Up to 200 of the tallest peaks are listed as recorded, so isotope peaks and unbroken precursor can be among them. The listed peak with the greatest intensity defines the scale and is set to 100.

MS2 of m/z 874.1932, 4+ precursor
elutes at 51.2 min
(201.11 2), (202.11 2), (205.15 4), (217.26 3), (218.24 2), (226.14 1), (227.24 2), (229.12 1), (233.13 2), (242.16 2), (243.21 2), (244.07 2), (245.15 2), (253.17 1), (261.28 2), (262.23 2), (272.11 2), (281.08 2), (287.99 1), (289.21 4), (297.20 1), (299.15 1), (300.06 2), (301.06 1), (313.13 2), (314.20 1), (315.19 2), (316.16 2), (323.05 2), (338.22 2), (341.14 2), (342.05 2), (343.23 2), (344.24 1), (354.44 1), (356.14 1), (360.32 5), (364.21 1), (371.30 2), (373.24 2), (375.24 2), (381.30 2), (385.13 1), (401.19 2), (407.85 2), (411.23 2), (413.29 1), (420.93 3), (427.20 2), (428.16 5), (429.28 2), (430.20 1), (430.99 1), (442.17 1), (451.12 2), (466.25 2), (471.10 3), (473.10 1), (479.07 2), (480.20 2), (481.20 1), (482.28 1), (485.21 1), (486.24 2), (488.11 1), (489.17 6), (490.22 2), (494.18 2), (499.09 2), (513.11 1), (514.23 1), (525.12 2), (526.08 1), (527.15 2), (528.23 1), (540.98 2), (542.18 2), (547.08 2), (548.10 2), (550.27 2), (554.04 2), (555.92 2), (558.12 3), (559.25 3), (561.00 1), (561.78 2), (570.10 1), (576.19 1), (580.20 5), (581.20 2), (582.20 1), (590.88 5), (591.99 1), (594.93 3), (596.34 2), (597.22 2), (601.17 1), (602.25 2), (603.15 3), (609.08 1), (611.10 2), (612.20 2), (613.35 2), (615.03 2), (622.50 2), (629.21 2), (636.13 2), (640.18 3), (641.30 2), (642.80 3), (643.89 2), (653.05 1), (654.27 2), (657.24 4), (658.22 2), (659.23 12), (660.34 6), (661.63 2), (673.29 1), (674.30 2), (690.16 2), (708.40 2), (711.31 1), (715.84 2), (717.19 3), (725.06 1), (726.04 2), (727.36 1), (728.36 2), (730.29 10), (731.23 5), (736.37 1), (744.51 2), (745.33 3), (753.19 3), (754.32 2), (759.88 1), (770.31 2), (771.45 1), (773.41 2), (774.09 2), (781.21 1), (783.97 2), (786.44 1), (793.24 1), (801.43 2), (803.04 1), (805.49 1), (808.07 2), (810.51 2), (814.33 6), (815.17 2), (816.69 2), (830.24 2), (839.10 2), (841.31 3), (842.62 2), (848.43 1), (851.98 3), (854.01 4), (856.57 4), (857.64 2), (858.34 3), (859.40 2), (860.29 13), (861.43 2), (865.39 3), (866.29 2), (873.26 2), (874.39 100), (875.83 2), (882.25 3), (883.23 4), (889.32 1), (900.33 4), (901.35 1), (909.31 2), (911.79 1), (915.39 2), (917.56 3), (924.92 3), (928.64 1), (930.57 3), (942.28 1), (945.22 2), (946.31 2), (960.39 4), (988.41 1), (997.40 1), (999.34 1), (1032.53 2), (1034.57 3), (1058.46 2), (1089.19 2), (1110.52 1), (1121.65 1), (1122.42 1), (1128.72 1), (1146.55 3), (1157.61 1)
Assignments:
mz,ion
289.21,y3
360.32,y4
489.17,y5
602.25,y6
659.23,y7
730.29,y8
858.34,y9
1032.53,y11
1146.55,y13
229.12,b2
657.24,b6
770.31,b7
490.22,y5 isotope
658.22,b6 isotope
660.34,y7 isotope
731.23,y8 isotope
771.45,b7 isotope
859.40,y9 isotope
Peptide: VENSNLLFPPQQEPHPPIYFGGSSQAGIEAAAK 0.90
Molecular formula: C158H237N41O49; Error: +3.5 ppm; Share of listed intensity explained: 13%; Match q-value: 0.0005; From protein: Alkanesulfonate monooxygenase (ssuD, P40402); Location: 155-187; Order not shown by the fragments: V1-E2, N3-L6, F8-F20, A31-K33

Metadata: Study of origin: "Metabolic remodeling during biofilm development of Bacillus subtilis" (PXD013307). This one is from Bacillus subtilis subsp. subtilis NCIB 3610 = ATCC 6051 = DSM 10. The sample: strain: NCIB 3610; material: pellicle biofilm cells; time: 32 h. Protein digestion was performed with trypsin. The fragmentation method was HCD. Fragments were measured at unit resolution, so match them within 0.5 m/z.